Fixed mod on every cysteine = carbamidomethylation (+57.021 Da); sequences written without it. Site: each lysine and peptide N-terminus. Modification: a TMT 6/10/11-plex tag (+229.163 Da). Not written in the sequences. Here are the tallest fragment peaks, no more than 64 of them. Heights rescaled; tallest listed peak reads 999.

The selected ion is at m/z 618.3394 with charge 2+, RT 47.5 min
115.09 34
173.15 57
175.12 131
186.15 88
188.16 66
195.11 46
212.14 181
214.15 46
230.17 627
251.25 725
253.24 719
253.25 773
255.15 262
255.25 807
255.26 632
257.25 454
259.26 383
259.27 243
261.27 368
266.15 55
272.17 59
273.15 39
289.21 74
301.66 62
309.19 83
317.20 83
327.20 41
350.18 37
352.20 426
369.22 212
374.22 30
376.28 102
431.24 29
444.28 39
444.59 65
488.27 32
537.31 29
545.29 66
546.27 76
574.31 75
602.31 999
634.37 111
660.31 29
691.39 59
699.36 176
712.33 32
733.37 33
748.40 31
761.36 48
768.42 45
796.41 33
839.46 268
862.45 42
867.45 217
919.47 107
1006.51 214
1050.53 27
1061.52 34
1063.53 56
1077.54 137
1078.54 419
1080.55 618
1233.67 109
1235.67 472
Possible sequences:
* SGGGGGPPAPPR (99%)
PTMs: only the fixed ones
Calculated mass: 1234.6621 Da
Error: +1.7 ppm
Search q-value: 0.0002
Taxon: Mytilus galloprovincialis
Measured neutral mass: 1234.664 Da
Fragment annotation:
175.12: y1
272.17: y2
369.22: y3
537.31: y5
634.37: y6
691.39: y7
748.40: y8
862.45: y10
919.47: y11
317.20: b1
374.22: b2
431.24: b3
488.27: b4
545.29: b5
602.31: b6
699.36: b7
796.41: b8
867.45: b9
255.15: y2-NH3
352.20: y3-NH3
289.21: a1
574.31: a6
768.42: a8
839.46: a9
1235.67: parent
266.15: int PPA
230.17: cleaved tag

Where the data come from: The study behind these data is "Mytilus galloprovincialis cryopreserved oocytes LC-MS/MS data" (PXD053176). Sampled organism(s): Mytilus galloprovincialis. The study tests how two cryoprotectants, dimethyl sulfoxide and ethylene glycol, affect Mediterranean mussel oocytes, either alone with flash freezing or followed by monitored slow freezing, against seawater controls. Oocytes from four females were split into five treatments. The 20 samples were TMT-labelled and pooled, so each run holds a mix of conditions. Sample details: material: oocytes; multiplexed conditions: seawater control, DMSO 1.5 M, ethylene glycol 1.5 M, each cryoprotectant with flash freezing or monitored slow freezing; fraction: 3. Enzyme used for proteolysis: trypsin. Instrument used: LTQ Orbitrap Elite.